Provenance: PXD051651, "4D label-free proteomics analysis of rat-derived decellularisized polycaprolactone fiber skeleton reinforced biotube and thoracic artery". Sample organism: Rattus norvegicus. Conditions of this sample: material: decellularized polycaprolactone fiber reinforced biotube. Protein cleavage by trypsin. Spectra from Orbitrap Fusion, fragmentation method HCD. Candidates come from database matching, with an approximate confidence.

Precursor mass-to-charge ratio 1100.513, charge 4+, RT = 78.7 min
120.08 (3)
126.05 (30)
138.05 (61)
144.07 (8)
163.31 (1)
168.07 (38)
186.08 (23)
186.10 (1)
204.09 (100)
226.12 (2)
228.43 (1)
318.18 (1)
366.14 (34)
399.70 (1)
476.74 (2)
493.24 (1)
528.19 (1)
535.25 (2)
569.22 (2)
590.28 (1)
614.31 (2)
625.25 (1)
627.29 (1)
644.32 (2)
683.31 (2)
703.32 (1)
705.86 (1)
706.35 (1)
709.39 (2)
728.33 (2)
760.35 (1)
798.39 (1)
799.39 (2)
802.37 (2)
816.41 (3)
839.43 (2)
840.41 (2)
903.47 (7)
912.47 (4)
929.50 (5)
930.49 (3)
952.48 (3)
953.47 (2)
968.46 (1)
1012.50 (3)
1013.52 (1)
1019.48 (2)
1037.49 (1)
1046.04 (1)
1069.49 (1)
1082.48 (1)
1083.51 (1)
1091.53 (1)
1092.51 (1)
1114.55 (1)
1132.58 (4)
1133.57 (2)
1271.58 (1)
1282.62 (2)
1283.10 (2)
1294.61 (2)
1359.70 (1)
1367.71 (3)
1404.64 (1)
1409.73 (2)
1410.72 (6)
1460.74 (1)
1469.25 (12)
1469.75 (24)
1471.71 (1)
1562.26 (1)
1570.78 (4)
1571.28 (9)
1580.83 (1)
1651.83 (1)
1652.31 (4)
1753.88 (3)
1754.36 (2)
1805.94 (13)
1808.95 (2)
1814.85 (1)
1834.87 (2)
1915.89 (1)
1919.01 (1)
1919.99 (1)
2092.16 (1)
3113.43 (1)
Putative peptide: ISDTN[Glycan:HexNAc5Hex4]ITAIPQGLPTSISELHLDGNK isolated at M+1
Estimated probability: 0.90
Modifications: an N-glycan of composition HexNAc5Hex4 on N5
Chemical formula: C182H301N37O87
Calculated monoisotopic mass: 4397.0266 Da
Matched intensity: 75%
Cleavages seen: 7 of 25
From protein: Decorin (Dcn, Q01129)
Location: 202-227
Measured neutral mass: 4398.023 Da (M+1 peak)
Residues the ladder does not order: I1-I6, T7-A8, P10-Q11, G12-L13, P14-I17, S18-D23, G24-K26
Assigned peaks: 138.05: HexNAc fragment | 144.07: HexNAc fragment | 168.07: HexNAc-2H2O | 186.08: HexNAc-H2O | 204.09: HexNAc | 226.12: int. PQ | 318.18: y3 | 366.14: HexHexNAc | 528.19: Hex2HexNAc | 644.32: b6 | 705.86: y13 2+ | 798.39: b8-H2O | 799.39: b8-NH3 | 816.41: b8 | 903.47: y17 2+ | 912.47: b9-NH3 | 929.50: b9 | 1012.50: y9 | 1046.04: y20 2+ | 1367.71: Y0 2+ | 1410.72: y13 | 1469.25: Y1 2+ | 1469.75: Y1 2+ M+1 | 1570.78: Y2 2+ | 1571.28: Y2 2+ M+1 | 1580.83: y15 | 1651.83: Y3 2+ | 1805.94: y17 | 1919.01: y18